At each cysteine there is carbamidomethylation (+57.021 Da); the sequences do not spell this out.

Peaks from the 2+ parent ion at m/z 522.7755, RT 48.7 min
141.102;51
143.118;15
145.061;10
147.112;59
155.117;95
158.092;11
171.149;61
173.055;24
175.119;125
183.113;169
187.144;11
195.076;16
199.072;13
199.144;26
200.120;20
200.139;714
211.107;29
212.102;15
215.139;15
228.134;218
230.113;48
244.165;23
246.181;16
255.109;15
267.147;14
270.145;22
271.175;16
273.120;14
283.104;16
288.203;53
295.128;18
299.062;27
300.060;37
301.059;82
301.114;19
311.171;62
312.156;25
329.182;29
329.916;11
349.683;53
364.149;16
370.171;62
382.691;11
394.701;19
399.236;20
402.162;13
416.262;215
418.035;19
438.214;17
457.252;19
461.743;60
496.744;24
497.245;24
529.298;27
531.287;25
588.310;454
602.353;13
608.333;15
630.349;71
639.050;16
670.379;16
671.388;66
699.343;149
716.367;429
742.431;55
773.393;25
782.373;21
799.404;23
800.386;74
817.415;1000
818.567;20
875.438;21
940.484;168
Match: NLTQGDQIR - confident
Mods: none | Molecular formula: C42H73N15O16 | Calculated mass: 1043.5360 Da | Backbone bonds with an ion: 7 of 8 | Neutral mass: 1043.536 Da | Order not fixed by the main ion series: N1-L2
Assignments: 145.061 int GD-CO | 158.092 y1-NH3 | 173.055 int GD | 175.119 y1 | 187.144 int LT-CO | 200.139 a2 | 211.107 b2-NH3 | 212.102 int TQ-H2O | 215.139 int LT | 228.134 b2 | 230.113 int TQ | 271.175 y2-NH3 | 288.203 y2 | 301.114 int QGD | 311.171 b3-H2O | 312.156 b3-NH3 | 329.182 b3 | 349.683 y6-H2O++ | 399.236 y3-NH3 | 402.162 int TQGD | 416.262 y3 | 531.287 y4 | 588.310 y5 | 699.343 y6-NH3 | 716.367 y6 | 799.404 y7-H2O | 800.386 y7-NH3 | 817.415 y7

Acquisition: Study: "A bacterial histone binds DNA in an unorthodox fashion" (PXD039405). Conditions of this sample: organism: Bdellovibrio bacteriovorus; material: cells; extract: whole cell extract; method: Q Exactive, HCD, 120 min gradient. Proteolytic enzyme: trypsin. These are HCD spectra.